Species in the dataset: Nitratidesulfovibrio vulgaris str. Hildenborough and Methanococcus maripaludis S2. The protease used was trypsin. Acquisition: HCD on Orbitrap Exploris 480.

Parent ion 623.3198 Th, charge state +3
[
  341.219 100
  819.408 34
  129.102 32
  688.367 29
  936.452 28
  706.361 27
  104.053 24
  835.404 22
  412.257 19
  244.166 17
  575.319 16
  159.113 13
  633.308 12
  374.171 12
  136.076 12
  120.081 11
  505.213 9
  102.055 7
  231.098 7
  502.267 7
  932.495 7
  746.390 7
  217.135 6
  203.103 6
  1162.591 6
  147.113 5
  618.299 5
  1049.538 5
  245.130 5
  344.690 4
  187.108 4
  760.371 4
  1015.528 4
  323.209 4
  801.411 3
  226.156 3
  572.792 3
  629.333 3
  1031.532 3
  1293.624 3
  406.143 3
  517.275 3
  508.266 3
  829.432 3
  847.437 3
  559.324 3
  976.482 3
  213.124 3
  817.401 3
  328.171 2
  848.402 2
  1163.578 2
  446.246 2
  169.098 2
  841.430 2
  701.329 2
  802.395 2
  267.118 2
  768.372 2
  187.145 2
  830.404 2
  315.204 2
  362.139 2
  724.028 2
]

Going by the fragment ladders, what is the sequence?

The precursor sits at m/z 623.3198 with charge 3+, so the neutral mass is 1866.938 Da.

The y-ion series, read from the C-terminus, with a start of 19.018 (water plus a proton):
y1 147.113: +128.095 = K
y2 244.166: +97.053 = P
y3 341.219: +97.053 = P
y5 575.319: +234.100 = possibly A + Y, or F + S, or H + P (order not shown)
y6 706.361: +131.042 = M
y7 835.404: +129.043 = E
y8 936.452: +101.048 = T
y9 1049.538: +113.086 = L/I
Spacing between the final y ion and MH+: 818.41 = a gap, left open

b ladder as read from the N-terminus, with a proton (1.007) as the base:
b2 187.108: +186.101 = possibly S + V (order not shown)
b3 315.204: +128.096 = K
b4 412.257: +97.053 = P
b5 559.324: +147.067 = F
b6 688.367: +129.043 = E
b7 819.408: +131.041 = M
b8 932.495: +113.087 = L/I
b10 1162.591: +230.096 = possibly E + T, or M + V (order not shown)
b11 1293.624: +131.033 = M

Reading, N- to C-terminus: <gap 186.101>KPFEMLTEM<gap 234.100>PPK (unresolved stretches are given as masses). L stands for leucine or isoleucine, which have the same mass.

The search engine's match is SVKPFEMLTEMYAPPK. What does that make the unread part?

186.101: SV, 186.100 by calculation
234.100: YA, 234.100 by calculation
The whole peptide comes to 1866.926 Da, against 1866.938 measured.

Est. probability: 99%
Labelled peaks:
147.113: y1
244.166: y2
341.219: y3
575.319: y5
706.361: y6
835.404: y7
936.452: y8
1049.538: y9
841.430: y14 2+
187.108: b2
315.204: b3
412.257: b4
559.324: b5
688.367: b6
344.690: b6 2+
819.408: b7
932.495: b8
517.275: b9 2+
1162.591: b10
1293.624: b11
129.102: y1-H2O
226.156: y2-H2O
323.209: y3-H2O
817.401: y7-H2O
1031.532: y9-H2O
768.372: y13-H2O 2+
169.098: b2-H2O
1015.528: b9-H2O
508.266: b9-H2O 2+
572.792: b10-H2O 2+
159.113: a2
203.103: int(TE-CO)
217.135: int(PF-CO)
231.098: int(TE)
245.130: int(PF)
362.139: int(TEM)
374.171: int(PFE)
502.267: int(KPFE)
505.213: int(PFEM)
618.299: int(PFEML)
102.055: imm(E)
104.053: imm(M)
120.081: imm(F)
136.076: imm(Y)